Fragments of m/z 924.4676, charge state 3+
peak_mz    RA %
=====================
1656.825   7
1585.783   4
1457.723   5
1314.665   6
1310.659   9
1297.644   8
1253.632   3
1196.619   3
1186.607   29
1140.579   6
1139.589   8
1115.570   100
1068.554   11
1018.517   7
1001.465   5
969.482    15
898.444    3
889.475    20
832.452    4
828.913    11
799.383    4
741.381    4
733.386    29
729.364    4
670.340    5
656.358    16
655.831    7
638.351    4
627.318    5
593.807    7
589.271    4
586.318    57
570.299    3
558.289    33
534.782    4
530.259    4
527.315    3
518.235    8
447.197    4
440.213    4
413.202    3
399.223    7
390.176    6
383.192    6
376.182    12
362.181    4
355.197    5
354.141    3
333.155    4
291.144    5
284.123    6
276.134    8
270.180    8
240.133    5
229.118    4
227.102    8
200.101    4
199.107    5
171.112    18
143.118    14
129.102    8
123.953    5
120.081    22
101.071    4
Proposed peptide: AVVEKEPSEVAGGGFQAPEGVFPLGGDK
Assignment confidence: 0.99
Modified residues: none
Calculated mass: 2770.3814 Da
Precursor mass error: -0.1 ppm
Source protein: non-specific serine/threonine protein kinase (AXG93_2587s1380, A0A176WSA1)
Species: Marchantia polymorpha
Measured neutral mass: 2770.381 Da
Peaks accounted for: [(1115.57, "y11"), (586.32, "y6"), (558.29, "y11^2+"), (1186.61, "y12"), (733.39, "y7"), (120.08, "Imm-F"), (889.48, "y9"), (171.11, "b2"), (656.36, "b6"), (969.48, "b9"), (143.12, "a2"), (376.18, "y4"), (1068.55, "b10"), (828.91, "b17^2+"), (1310.66, "b14"), (1139.59, "b11"), (1297.64, "y13-NH3"), (227.10, "int EP"), (270.18, "b3"), (276.13, "int FQ"), (129.10, "y1-H2O"), (655.83, "b14^2+"), (1018.52, "y10"), (1656.83, "b17"), (399.22, "b4"), (593.81, "y12^2+"), (383.19, "int PEGV"), (1314.67, "y13"), (390.18, "int GGFQ"), (284.12, "int PEG"), (355.20, "int KEP"), (199.11, "int EP-CO"), (1457.72, "b15"), (627.32, "b13^2+"), (530.26, "int PEGVF"), (333.16, "int GFQ"), (832.45, "y8"), (229.12, "int VE"), (440.21, "int PLGGD"), (729.36, "b15^2+"), (101.07, "Imm-Q"), (638.35, "b6-H2O"), (534.78, "b10^2+"), (200.10, "int QA"), (1585.78, "b16"), (527.32, "b5"), (413.20, "int PSEV"), (570.30, "b11^2+"), (1196.62, "b12"), (1253.63, "b13")]

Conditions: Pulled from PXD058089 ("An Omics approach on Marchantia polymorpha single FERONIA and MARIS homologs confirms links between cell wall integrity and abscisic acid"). Species of origin: Marchantia polymorpha. The sample: run type: fraction series; material: thallus with rhizoids; pooled conditions: Tak-1, Tak-2, Mpfer-1, Mpmri-1; extract: strong cation exchange fractionation; fraction: SCX fraction 7. Proteolysis was carried out with trypsin. Which instrument and fragmentation? Q Exactive Plus and HCD.